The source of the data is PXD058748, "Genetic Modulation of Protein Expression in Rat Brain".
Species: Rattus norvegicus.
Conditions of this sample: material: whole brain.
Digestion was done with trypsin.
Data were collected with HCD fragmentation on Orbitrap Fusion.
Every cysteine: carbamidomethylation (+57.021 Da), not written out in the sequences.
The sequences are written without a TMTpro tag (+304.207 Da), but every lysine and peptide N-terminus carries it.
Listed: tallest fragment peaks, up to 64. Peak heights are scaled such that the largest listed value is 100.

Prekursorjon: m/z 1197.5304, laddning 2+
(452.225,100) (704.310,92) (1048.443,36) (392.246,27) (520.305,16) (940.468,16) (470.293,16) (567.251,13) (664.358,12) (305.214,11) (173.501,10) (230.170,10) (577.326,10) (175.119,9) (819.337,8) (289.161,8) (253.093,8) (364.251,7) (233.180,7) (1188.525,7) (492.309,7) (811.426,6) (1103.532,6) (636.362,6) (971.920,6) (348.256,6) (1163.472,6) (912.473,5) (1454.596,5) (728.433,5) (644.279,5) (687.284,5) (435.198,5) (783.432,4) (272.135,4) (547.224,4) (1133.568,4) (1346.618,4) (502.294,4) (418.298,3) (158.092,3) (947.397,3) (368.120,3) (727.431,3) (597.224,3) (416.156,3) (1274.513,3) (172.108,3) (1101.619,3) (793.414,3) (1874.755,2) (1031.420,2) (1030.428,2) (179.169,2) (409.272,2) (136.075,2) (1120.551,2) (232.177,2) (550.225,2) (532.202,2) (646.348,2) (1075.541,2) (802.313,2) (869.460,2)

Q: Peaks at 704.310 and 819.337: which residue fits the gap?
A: That is a gap of 115.027, so it matches aspartate (D) (residue mass 115.027).

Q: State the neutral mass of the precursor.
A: Neutral mass: 2393.046 Da; formula: (m/z − 1.00728) × 2.

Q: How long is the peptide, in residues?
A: Residue count: 18.

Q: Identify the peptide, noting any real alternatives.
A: SQGSFEYQDTQDHDYGGR
Probability: 99%

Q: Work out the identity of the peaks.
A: 175.119 is y1 | 289.161 is y3 | 452.225 is y4 | 567.251 is y5 | 704.310 is y6 | 819.337 is y7 | 947.397 is y8 | 1048.443 is y9 | 1163.472 is y10 | 1454.596 is y12 | 1874.755 is y16 | 392.246 is b1 | 520.305 is b2 | 577.326 is b3 | 664.358 is b4 | 811.426 is b5 | 940.468 is b6 | 1103.532 is b7 | 1346.618 is b9 | 971.920 is b14 2+ | 158.092 is y1-NH3 | 272.135 is y3-NH3 | 435.198 is y4-NH3 | 550.225 is y5-NH3 | 687.284 is y6-NH3 | 802.313 is y7-NH3 | 1030.428 is y9-H2O | 1031.420 is y9-NH3 | 1274.513 is y11-NH3 | 502.294 is b2-H2O | 646.348 is b4-H2O | 793.414 is b5-H2O | 364.251 is a1 | 492.309 is a2 | 636.362 is a4 | 783.432 is a5 | 912.473 is a6 | 1075.541 is a7 | 1188.525 is prec-H2O 2+ | 253.093 is int(DH) | 368.120 is int(DHD) | 416.156 is int(HDY) | 136.075 is imm Y | 305.214 is intact tag

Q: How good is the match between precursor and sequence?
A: The calculated m/z equals 1197.5313; accordingly, the error equals -0.8 ppm.

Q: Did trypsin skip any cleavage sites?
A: No site was missed.